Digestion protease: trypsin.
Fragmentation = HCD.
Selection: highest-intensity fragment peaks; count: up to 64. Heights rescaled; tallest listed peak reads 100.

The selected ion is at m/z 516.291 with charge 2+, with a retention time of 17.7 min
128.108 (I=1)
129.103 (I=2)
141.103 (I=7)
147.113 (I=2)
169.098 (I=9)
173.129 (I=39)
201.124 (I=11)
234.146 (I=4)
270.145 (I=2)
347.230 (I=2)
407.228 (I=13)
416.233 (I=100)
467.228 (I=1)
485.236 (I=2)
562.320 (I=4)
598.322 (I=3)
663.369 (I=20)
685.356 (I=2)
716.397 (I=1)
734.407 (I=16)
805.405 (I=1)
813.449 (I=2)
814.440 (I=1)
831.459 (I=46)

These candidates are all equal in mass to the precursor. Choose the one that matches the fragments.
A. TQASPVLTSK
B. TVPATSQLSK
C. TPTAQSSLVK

(B)
Ion matches (b and y): 3 for A, 10 for B and 1 for C.

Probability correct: 0.99
Peak labels:
* 147.113 = y1
* 234.146 = y2
* 347.230 = y3
* 562.320 = y5
* 663.369 = y6
* 734.407 = y7
* 831.459 = y8
* 416.233 = y8 2+
* 201.124 = b2
* 685.356 = b7
* 129.103 = y1-H2O
* 716.397 = y7-H2O
* 813.449 = y8-H2O
* 814.440 = y8-NH3
* 407.228 = y8-H2O 2+
* 173.129 = a2
* 141.103 = int(PA-CO)
* 169.098 = int(PA)
* 270.145 = int(PAT)
* 485.236 = int(PATSQ)
* 598.322 = int(PATSQL)